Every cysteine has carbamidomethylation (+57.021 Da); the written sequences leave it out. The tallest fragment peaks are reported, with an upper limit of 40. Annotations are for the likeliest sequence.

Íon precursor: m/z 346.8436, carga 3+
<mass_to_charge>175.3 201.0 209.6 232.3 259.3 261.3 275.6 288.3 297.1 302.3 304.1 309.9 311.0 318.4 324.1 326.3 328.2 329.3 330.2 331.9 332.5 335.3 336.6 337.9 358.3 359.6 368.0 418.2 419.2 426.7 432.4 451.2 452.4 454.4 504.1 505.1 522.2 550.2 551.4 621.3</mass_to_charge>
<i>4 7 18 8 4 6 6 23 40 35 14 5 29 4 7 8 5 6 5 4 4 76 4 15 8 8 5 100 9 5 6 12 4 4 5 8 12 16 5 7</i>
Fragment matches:
ion	m/z
y2	304.1
y3	418.2
y3++	209.6
y6++	358.3
y7++	426.7
b2	324.1
b4	522.2
b5	621.3
b5++	311.0
b5-H2O++	302.3
y3 M+1	419.2
Interpretation: WHPTVNER, almost certain, 99%
Chemical formula: C46H67N15O13
Calculated monoisotopic mass: 1037.5043 Da
Precursor error: +4.5 ppm
Bond coverage: 5 of 7
Precursor neutral mass: 1037.509 Da
Stretches of unproven order: P3-T4, E7-R8

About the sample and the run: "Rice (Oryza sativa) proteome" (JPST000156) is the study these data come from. The sample comes from Oryza sativa. Sample details: material: undifferentiated cultured cells; extract: tryptic digest; fraction: IEF fraction 4. The proteins were cleaved with trypsin. The mass spectrometer used for acquisition was LTQ Orbitrap. The fragment scans are low resolution (about ±0.5 m/z).